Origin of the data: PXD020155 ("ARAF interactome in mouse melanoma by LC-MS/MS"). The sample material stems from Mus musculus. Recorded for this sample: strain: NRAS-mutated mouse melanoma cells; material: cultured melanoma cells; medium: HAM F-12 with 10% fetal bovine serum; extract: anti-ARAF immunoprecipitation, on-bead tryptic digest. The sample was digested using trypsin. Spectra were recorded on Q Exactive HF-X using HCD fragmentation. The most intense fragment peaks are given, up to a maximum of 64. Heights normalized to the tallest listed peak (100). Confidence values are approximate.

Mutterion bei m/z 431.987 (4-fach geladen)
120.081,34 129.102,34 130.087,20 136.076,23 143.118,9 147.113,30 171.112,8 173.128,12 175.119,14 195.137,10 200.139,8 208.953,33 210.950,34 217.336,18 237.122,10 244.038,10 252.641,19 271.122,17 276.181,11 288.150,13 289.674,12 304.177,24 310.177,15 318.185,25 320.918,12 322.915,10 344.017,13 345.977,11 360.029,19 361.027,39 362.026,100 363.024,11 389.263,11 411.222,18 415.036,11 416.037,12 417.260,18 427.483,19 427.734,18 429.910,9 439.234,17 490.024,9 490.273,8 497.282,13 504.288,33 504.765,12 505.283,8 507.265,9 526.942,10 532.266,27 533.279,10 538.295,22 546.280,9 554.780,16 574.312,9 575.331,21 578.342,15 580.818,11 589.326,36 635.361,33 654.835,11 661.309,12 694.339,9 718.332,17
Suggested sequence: RFISIYRGPSHTYK
Estimated confidence: secure, 99%
Alternative assignments: nothing close
Formula: C80H121N23O20
Calculated mass: 1723.9158 Da
Intensity explained: 36%
Bond coverage: 9 of 13
Taxon: Mus musculus
Fragment assignments: immonium F = 120.081, y1-H2O = 129.102, y1-NH3 = 130.087, immonium Y = 136.076, y1 = 147.113, a2 = 276.181, b2 = 304.177, y2 = 310.177, a3 = 389.263, y3 = 411.222, b3 = 417.260, p-H2O++++ = 427.483, p-NH3++++ = 427.734, IYRG internal = 490.273, b8++ = 497.282, b4 = 504.288, b13+++ = 526.942, y9++ = 554.780, b10-NH3++ = 580.818, b10++ = 589.326, y11++ = 654.835